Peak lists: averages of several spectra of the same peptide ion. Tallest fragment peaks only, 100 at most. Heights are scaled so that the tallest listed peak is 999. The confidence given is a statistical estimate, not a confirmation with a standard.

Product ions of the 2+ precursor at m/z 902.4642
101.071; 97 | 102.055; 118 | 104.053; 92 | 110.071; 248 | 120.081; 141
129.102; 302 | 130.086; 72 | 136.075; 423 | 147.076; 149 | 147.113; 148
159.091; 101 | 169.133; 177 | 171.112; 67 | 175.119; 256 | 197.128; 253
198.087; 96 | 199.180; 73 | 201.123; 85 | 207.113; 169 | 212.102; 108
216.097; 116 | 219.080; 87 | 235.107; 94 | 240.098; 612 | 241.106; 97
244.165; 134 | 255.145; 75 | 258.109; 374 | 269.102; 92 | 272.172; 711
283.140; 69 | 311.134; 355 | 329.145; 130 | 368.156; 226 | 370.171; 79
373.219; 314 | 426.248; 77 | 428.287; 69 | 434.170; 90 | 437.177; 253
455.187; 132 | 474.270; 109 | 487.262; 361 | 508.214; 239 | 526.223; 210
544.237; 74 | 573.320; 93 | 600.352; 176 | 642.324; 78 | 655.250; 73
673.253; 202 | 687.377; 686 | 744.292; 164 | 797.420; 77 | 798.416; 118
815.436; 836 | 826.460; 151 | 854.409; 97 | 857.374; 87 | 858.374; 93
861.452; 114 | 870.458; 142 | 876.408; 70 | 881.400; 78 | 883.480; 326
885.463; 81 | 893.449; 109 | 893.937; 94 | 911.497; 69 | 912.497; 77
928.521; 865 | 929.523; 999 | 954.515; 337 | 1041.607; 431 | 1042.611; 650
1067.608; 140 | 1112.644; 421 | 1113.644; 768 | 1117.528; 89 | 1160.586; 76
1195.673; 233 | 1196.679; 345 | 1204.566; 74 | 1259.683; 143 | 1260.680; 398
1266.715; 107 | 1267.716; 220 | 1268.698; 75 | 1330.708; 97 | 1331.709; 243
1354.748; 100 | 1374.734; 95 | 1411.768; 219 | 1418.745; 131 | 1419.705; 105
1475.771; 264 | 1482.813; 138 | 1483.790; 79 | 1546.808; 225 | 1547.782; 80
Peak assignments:
| m/z | ion |
|---|---|
| 175.12 | y1 +R |
| 272.17 | y2 +P |
| 426.25 | y4 +GP |
| 573.32 | y5 +F |
| 826.46 | y8 +PGV |
| 883.48 | y9 +G |
| 954.52 | y10 +A |
| 1067.61 | y11 +L |
| 1195.67 | y12 +Q |
| 171.11 | b2 +LG |
| 255.15 | y2-NH3 |
| 870.46 | prec-CH4SO^2 |
| 893.45 | prec-H2O^2 |
| 893.94 | prec-NH3^2 |
| 101.07 | imm. Q |
| 104.05 | imm. M |
| 120.08 | imm. F |
| 136.08 | imm. Y |
Likeliest peptide: LGYGAM[Oxidation]QLAGPGVFGPPR (99%)
Formula: C82H126N22O22S
Explained intensity: 17%
Backbone bonds with an ion: 10 of 17
From protein: Pyridoxine 4-dehydrogenase (pdxI, P25906)
Stretches of unproven order: L1-G2, Y3-M6, P11-V13, G15-P16

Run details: Sample origin: Escherichia coli. Spectra were acquired by HCD fragmentation.